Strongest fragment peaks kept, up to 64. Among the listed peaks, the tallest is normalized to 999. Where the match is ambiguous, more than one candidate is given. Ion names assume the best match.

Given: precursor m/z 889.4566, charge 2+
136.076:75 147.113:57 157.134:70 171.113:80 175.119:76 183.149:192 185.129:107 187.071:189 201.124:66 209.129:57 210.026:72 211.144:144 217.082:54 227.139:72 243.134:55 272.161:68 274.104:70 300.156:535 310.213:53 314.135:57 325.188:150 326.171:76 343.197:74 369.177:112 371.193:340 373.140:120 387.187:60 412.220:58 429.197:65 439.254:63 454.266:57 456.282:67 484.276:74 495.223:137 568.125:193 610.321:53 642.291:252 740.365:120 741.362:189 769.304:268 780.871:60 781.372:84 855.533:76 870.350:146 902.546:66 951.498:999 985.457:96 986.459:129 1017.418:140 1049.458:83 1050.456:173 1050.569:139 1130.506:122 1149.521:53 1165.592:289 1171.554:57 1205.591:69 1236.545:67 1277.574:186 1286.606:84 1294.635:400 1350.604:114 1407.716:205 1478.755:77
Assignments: [(147.113, "y1"), (157.134, "internal LA-CO"), (183.149, "internal PI-CO"), (185.129, "internal LA"), (187.071, "b2"), (211.144, "internal PI"), (243.134, "internal EL"), (272.161, "a3"), (300.156, "b3"), (310.213, "internal VPI"), (343.197, "a4"), (371.193, "b4"), (429.197, "internal ALED"), (456.282, "a5"), (484.276, "b5"), (495.223, "y4"), (642.291, "y5"), (741.362, "y6"), (951.498, "y8"), (1050.569, "y9"), (1165.592, "y10"), (1294.635, "y11"), (1407.716, "y12"), (1478.755, "y13")]
Peptide matches:
#1 GELALEDVPIVFC[+57.0215]STK - 99%
Formula: C79H128N18O26S
Calculated monoisotopic mass: 1776.8968 Da
Error: +1.0 ppm
Share of listed intensity explained: 56%
Cleavages seen: 11 of 15
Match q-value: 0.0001
Protein's organism: Synechocystis sp.
Stretches of unproven order: G1-E2, P9-I10, C13-T15

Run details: The sample was prepared from Synechocystis sp. PCC 6803 substr. GT-I. Experimental condition: strain: PCC 6803 substrain GT-I; material: cells; medium: BG-11; setting: turbidostat photobioreactor, artificial day-night light regime, 7% CO2. Digested with trypsin. Instrument: Q Exactive HF; fragmentation: HCD.